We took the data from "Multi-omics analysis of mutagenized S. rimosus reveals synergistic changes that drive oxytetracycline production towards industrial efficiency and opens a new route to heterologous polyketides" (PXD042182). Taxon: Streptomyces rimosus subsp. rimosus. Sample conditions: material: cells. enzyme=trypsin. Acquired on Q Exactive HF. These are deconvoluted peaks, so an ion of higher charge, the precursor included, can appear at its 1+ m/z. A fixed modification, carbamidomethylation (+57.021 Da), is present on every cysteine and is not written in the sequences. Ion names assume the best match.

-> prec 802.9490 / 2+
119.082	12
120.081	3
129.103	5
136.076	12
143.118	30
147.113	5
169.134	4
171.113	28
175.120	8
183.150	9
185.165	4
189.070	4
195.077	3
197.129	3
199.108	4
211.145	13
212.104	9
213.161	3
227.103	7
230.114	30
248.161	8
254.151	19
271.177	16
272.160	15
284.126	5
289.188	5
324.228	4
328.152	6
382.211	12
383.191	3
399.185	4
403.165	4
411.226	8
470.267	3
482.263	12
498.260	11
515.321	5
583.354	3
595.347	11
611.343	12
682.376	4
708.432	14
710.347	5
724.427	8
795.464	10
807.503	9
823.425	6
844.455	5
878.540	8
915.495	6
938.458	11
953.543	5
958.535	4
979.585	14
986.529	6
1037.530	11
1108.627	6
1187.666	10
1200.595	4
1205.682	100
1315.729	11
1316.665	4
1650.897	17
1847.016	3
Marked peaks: y1 +K (147.11); y2 +T (248.16); y3 +Y (411.23); y4 +A (482.26); y5 +L (595.35); y6 +L (708.43); y7 +V (807.50); y8 +A (878.54); y9 +T (979.59); y10 +E (1108.63); y11 +P (1205.68); b2 +GL (171.11); b3 +T (272.16); y1-H2O (129.10); y11-H2O (1187.67); y12-H2O (1315.73); b3-H2O (254.15); b4-H2O (382.21); b4-NH3 (383.19); a2 (143.12); internal VL-CO (185.17); internal PE-CO (199.11); internal TQ-H2O (212.10); internal VL (213.16); internal PE (227.10); internal TQ (230.11); internal PET (328.15); internal PETAV (498.26); internal PETAVL (611.34); immonium Y (136.08)
Putative peptide: GLTQPETAVLLAYTK
Confidence: 0.99
Modifications: none; Molecular formula: C73H121N17O23; Error: +0.8 ppm; Matched intensity: 66%; Bonds covered: 13 of 14; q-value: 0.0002; Source protein: NAD-specific glutamate dehydrogenase (gdhB2, A0ABY3Z564); Position in protein: 1316-1330; Measured neutral mass: 1603.883 Da